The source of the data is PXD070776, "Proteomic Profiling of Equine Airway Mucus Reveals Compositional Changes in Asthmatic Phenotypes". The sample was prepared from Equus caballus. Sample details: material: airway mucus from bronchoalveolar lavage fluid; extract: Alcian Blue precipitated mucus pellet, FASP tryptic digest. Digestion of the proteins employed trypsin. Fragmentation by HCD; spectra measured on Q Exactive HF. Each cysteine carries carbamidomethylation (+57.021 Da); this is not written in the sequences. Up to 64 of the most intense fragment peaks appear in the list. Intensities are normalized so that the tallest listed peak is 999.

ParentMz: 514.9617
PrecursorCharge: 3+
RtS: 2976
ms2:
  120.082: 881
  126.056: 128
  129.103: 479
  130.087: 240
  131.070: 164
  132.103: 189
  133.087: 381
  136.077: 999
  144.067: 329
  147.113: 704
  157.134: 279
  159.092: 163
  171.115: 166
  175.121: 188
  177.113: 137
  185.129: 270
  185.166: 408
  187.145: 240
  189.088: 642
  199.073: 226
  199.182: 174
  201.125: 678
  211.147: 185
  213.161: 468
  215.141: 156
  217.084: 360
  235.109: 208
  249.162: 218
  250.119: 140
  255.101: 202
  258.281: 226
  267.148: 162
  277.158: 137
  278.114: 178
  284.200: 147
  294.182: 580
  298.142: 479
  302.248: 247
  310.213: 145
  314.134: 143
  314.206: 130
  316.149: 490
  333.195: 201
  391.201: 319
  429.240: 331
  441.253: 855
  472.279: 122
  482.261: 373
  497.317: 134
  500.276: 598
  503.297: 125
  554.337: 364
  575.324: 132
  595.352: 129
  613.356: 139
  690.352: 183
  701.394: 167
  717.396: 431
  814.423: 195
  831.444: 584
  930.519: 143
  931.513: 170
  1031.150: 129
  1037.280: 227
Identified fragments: {"147.113": "y1+ +K", "294.182": "y2+ +F", "441.253": "y3+ +F", "554.337": "y4+ +I", "717.396": "y5+ +Y", "831.444": "y6+ +N", "930.519": "y7+ +V", "217.084": "b2+ +DT", "316.149": "b3+ +V", "429.240": "b4+ +L", "500.276": "b5+ +A", "613.356": "b6+ +L", "129.103": "y1-H2O+", "130.087": "y1-NH3+", "277.158": "y2-NH3+", "814.423": "y6-NH3+", "199.073": "b2-H2O+", "298.142": "b3-H2O+", "482.261": "b5-H2O+", "595.352": "b6-H2O+", "189.088": "a2+", "472.279": "a5+", "157.134": "internal-LA-CO", "185.129": "internal-LA", "185.166": "internal-VL-CO", "201.125": "internal-TV", "213.161": "internal-VL", "250.119": "internal-NY-CO", "278.114": "internal-NY", "284.200": "internal-VLA", "391.201": "internal-NYI", "120.082": "imm. F", "136.077": "imm. Y"}
Proposed sequence: DTVLALVNYIFFK
Match confidence: secure
Runners-up: none
Formula: C76H115N15O19; Monoisotopic mass: 1541.8494 Da; Precursor error: +9.0 ppm; Share of listed intensity explained: 70%; Bond coverage: 11 of 12; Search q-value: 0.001; Stretches of unproven order: D1-T2